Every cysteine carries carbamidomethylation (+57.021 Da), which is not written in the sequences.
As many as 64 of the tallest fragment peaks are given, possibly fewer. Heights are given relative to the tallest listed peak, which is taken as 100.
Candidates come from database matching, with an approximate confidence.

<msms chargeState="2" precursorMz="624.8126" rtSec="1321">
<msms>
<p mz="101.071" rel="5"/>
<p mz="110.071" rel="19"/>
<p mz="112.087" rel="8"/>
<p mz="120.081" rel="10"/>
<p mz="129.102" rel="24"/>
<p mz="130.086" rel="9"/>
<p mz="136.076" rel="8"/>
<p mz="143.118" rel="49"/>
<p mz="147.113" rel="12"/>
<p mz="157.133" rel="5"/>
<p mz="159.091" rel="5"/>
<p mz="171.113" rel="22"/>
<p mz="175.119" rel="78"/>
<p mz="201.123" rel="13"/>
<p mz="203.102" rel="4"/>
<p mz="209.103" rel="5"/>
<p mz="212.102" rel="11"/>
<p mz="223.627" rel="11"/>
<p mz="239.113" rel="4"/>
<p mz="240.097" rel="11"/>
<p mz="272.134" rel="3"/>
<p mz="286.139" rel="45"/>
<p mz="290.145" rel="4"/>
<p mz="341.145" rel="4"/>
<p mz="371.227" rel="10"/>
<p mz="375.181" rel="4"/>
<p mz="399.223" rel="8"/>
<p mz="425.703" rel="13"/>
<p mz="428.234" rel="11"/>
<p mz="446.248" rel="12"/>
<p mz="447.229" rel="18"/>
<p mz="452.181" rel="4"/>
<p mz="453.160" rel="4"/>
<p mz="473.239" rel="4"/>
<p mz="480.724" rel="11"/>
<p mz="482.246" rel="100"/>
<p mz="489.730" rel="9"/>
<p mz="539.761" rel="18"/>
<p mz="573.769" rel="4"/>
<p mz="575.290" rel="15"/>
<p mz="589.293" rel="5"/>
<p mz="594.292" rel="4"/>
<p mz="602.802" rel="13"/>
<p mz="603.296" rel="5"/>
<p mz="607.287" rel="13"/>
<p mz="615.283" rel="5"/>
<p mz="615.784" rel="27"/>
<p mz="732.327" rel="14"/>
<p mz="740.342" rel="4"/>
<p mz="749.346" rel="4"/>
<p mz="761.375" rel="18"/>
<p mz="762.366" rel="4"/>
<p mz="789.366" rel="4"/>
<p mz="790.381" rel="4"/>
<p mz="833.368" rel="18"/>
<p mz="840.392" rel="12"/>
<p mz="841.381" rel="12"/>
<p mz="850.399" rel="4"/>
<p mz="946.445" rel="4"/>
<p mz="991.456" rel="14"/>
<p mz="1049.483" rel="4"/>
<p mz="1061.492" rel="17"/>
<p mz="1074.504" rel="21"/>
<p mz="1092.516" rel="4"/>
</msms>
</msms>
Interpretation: AVDITTSDRDR [confident, 99%]
Modifications: none
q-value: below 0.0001
Annotated peaks:
imm. R-NH3	112.09
a2	143.12
b2	171.11
y1	175.12
internal TT	203.10
y2-H2O	272.13
b3	286.14
y2	290.15
a4	371.23
y6^2	375.18
b4	399.22
y7^2	425.70
y3-H2O	428.23
y3	446.25
y8-H2O^2	473.24
y8^2	482.25
y9^2	539.76
y10^2	589.29
y6-NH3	732.33
y6	749.35
y7-NH3	833.37
y7	850.40
y9-NH3	1061.49
b10	1074.50

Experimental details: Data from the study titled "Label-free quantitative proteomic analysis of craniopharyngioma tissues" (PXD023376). Sample origin: Homo sapiens. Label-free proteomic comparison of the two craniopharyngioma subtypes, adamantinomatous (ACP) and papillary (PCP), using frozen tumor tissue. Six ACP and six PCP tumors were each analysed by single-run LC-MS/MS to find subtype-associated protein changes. Sample details: material: tumor tissue; clinical group: adamantinomatous craniopharyngioma. Digest: trypsin. Fragmentation was carried out by HCD, with Q Exactive Plus as the instrument.